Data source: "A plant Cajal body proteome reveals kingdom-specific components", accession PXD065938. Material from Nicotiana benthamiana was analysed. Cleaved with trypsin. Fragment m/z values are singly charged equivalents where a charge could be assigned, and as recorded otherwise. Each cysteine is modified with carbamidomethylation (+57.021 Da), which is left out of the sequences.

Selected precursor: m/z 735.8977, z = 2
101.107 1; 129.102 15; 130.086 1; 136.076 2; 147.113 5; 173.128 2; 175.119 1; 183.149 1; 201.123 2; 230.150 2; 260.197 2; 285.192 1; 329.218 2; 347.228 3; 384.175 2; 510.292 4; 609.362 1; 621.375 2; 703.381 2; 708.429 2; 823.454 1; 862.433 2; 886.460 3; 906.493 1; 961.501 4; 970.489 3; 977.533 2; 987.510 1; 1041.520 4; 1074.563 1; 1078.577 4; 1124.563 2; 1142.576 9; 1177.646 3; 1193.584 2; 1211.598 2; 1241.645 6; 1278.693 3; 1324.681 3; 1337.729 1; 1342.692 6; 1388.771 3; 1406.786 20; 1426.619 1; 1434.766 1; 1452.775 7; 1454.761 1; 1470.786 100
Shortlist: {"KTVTAM[+15.9949]DVVYSLK": 0.99}
Modified residues: oxidation on M6
Theoretical neutral mass: 1469.7800 Da
Precursor mass error: +0.6 ppm
Share of listed intensity explained: 79%
Bond coverage: 12 of 12
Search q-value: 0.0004
Order not fixed by the main ion series: none
Fragment assignments: 147.11 [y1], 260.20 [y2], 347.23 [y3], 510.29 [y4], 609.36 [y5], 708.43 [y6], 823.45 [y7], 970.49 [y8], 1041.52 [y9], 1142.58 [y10], 1241.65 [y11], 1342.69 [y12], 230.15 [b2], 329.22 [b3], 862.43 [b8], 961.50 [b9], 1124.56 [b10], 1211.60 [b11], 1324.68 [b12], 129.10 [y1-H2O], 130.09 [y1-NH3], 906.49 [y8-CH4SO], 977.53 [y9-CH4SO], 1078.58 [y10-CH4SO], 1177.65 [y11-CH4SO], 1278.69 [y12-CH4SO], 1193.58 [b11-H2O], 101.11 [a1], 1470.79 [precursor], 136.08 [imm(Y)]